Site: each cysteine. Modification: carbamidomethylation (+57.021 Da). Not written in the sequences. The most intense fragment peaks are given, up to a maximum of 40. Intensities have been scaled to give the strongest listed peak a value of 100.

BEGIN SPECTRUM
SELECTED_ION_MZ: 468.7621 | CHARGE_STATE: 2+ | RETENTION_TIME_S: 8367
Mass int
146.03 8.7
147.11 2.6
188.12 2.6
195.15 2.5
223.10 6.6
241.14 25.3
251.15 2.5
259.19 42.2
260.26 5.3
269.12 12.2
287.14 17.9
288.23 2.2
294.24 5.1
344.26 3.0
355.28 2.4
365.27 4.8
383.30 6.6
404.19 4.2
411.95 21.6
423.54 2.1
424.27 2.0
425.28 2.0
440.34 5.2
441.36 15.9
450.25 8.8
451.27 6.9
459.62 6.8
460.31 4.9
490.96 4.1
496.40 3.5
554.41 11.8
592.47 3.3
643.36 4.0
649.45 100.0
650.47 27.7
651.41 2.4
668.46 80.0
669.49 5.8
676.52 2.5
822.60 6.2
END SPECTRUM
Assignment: (+26)-EINIFFK, likely, 80%; something unlisted, unlikely, 20%
Observed mass: 935.510 Da
Labelled peaks:
- y(2), 294.24
- y(3), 441.36
- y(4), 554.41
- y(5), 668.46
- b(2), 269.12
- b(3), 383.30
- b(4), 496.40
- b(5), 643.36
- y(3)-NH3, 424.27
- b(2)-H2O, 251.15
- b(3)-H2O, 365.27
- a(2), 241.14
- a(3), 355.28
- y(5) iso1, 669.49

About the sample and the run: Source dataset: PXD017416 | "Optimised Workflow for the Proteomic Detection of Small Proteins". The sample was obtained from Bacillus subtilis subsp. subtilis str. 168. The enzyme used for digestion was trypsin. MS/MS fragmentation: CID. Fragment m/z values are accurate only to about 0.5.